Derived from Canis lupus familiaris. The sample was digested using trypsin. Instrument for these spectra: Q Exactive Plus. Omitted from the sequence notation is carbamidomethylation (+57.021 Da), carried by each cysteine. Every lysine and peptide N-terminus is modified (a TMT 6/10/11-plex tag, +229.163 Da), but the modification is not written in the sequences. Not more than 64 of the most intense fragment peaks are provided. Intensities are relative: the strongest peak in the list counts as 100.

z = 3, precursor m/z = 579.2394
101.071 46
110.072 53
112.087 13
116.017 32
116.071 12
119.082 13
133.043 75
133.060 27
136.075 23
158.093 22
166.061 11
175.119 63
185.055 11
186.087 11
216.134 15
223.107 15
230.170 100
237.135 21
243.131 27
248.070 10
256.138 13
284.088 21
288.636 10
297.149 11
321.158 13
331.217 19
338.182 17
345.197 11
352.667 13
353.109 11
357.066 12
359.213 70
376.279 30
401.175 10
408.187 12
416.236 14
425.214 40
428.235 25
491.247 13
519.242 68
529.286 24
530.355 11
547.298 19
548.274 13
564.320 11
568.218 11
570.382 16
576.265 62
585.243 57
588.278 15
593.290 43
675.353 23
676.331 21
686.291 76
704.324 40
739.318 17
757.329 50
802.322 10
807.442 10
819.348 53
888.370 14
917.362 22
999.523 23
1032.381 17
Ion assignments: y1 = 175.119, y2 = 338.182, y3 = 425.214, y4 = 585.243, y5 = 686.291, y6 = 757.329, y7 = 917.362, y8 = 1032.381, b1 = 359.213, b2 = 519.242, b3 = 576.265, b4 = 704.324, b5 = 819.348, y1-NH3 = 158.093, y2-NH3 = 321.158, y3-NH3 = 408.187, y4-NH3 = 568.218, y6-H2O = 739.318, b5-NH3 = 802.322, a1 = 331.217, a2 = 491.247, a3 = 548.274, a4 = 676.331, int(GQ) = 186.087, int(CS) = 248.070, immonium Q = 101.071, immonium R-NH3 = 112.087, immonium C(cam) = 133.043, immonium Y = 136.075, tag ion = 230.170
Possible identities:
1. ECGQDCATCSYR	99%
Error: +0.1 ppm
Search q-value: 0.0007
Neutral mass: 1734.696 Da